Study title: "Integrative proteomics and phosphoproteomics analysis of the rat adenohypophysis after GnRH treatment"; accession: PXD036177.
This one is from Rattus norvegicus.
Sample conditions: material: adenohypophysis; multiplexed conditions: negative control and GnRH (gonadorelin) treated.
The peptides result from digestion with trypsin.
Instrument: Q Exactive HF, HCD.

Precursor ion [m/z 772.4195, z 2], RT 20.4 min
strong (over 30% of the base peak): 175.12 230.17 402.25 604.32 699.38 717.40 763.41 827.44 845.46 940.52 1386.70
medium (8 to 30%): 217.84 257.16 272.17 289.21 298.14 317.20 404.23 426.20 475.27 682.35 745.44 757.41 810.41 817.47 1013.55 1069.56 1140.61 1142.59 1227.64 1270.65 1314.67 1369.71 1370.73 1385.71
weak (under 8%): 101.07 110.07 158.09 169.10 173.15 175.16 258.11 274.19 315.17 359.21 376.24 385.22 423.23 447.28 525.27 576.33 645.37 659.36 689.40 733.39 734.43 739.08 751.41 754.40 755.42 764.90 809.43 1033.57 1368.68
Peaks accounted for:
ion	m/z
imm(Q)	101.07
y1-NH3	158.09
PA internal	169.10
y1	175.12
cleaved tag	230.17
y2-NH3	257.16
EQ internal	258.11
y2	274.19
a1	289.21
PAE internal	298.14
b1	317.20
a2	376.24
y3-NH3	385.22
y3	402.25
b2	404.23
QPAE internal	426.20
a3	447.28
b3	475.27
PAEQV internal	525.27
b4	604.32
y6-NH3	682.35
a5	689.40
y6	699.38
b5	717.40
p-H2O^2	763.41
y7-H2O	809.43
y7-NH3	810.41
a6	817.47
y7	827.44
b6	845.46
y8	940.52
b8	1013.55
y9	1069.56
y10	1140.61
b9	1142.59
y11	1227.64
b10	1270.65
b11	1369.71
Best hit: [TMT6plex]-SSAEIQPAEQVR 99%
Modifications: a TMT 6/10/11-plex tag on the N-terminus
Share of listed intensity explained: 77%
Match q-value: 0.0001
Protein's organism: Rattus norvegicus
Precursor neutral mass: 1542.824 Da